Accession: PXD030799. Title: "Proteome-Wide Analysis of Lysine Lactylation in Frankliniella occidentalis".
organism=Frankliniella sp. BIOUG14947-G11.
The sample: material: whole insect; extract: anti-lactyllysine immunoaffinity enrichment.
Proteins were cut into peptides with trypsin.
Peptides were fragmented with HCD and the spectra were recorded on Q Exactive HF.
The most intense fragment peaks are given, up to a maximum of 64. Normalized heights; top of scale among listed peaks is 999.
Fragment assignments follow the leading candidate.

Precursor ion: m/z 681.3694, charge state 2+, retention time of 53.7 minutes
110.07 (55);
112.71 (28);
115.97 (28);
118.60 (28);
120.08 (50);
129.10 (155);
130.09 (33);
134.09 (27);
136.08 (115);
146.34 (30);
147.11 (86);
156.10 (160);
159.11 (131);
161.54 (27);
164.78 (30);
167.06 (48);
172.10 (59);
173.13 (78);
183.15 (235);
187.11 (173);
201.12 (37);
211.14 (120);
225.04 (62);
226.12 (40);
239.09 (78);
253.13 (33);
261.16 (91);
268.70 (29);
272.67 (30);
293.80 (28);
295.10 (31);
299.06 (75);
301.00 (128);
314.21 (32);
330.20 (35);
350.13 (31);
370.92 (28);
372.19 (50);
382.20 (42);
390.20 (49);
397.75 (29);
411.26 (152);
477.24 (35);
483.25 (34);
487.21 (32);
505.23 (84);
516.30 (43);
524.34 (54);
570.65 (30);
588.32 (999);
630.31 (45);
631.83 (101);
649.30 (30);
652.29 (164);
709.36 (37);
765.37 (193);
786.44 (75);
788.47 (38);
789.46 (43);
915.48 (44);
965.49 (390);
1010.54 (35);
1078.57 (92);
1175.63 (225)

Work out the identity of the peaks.
m/z 147.11: y1
m/z 261.16: y2
m/z 390.20: y3
m/z 505.23: y4
m/z 652.29: y5
m/z 765.37: y6
m/z 965.49: y7
m/z 483.25: y7²⁺
m/z 1078.57: y8
m/z 1175.63: y9
m/z 588.32: y9²⁺
m/z 631.83: y10²⁺
m/z 187.11: b2
m/z 129.10: y1-H2O
m/z 130.09: y1-NH3
m/z 372.19: y3-H2O
m/z 487.21: y4-H2O
m/z 159.11: a2
m/z 183.15: int PI-CO
m/z 211.14: int PI
m/z 314.21: int IK[Lactyl]
m/z 411.26: int PIK[Lactyl]
m/z 524.34: int PIK[Lactyl]L
m/z 786.44: int PIK[Lactyl]LFD
m/z 120.08: immonium F

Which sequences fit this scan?
#1 VSPIK[Lactyl]LFDENK: 90%

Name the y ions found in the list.
y1, y2, y3, y4, y5, y6, y7, y8, y9 and y10.

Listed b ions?
b2.

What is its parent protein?
Synaptic vesicle membrane protein VAT-1 homolog-like (LOC113204748, A0A9C6X6N9, Frankliniella occidentalis), residues 305 to 315 (shared; other genes: 1).

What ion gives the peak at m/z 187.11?
m/z 187.11 is identified as b2, representing the first 2 residues (VS), charge 1+.